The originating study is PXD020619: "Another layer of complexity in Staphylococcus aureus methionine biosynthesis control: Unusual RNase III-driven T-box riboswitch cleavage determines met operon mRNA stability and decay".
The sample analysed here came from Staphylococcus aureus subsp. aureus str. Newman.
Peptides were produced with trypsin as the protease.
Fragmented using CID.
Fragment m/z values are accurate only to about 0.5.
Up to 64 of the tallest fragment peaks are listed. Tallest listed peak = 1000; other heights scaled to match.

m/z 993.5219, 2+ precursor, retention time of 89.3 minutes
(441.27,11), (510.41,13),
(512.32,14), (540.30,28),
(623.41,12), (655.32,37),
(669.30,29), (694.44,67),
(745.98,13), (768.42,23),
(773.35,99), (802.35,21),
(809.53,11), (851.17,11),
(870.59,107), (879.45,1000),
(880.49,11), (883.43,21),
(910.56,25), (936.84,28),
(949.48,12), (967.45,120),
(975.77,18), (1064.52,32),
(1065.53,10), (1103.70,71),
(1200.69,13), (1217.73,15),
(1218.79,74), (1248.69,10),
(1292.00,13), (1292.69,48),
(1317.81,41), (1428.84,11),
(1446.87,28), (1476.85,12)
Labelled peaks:
| m/z | ion |
|---|---|
| 510.41 | y(4) |
| 623.41 | y(5) +L |
| 694.44 | y(6) +A |
| 809.53 | y(7) +D |
| 910.56 | y(8) +T |
| 967.45 | y(9) +G |
| 1103.70 | y(10) +K(+8) |
| 1218.79 | y(11) +D |
| 1317.81 | y(12) +V |
| 1446.87 | y(13) +E |
| 773.35 | y(14)^2 +V |
| 879.45 | y(16)^2 +PD |
| 441.27 | b(4) |
| 540.30 | b(5) +V |
| 669.30 | b(6) +E |
| 768.42 | b(7) +V |
| 883.43 | b(8) +D |
| 1292.69 | b(12) |
| 1476.85 | b(14) +AL |
| 1200.69 | y(11)-H2O |
| 1428.84 | y(13)-H2O |
| 870.59 | y(16)-H2O^2 |
Proposed peptides:
- IDPDVEVDK(+8)GTDALQNLK(+8) (0.99)
Modifications: a heavy SILAC label on K9 and a heavy SILAC label on K18
Elemental formula: C72[13C]12H140N18[15N]4O32
Calculated mass: 1985.0288 Da
Explained intensity: 88%
Cleavages seen: 12 of 17
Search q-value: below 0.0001
Neutral mass: 1985.029 Da
Order not fixed by the main ion series: I1-D2, P3-D4, Q15-K18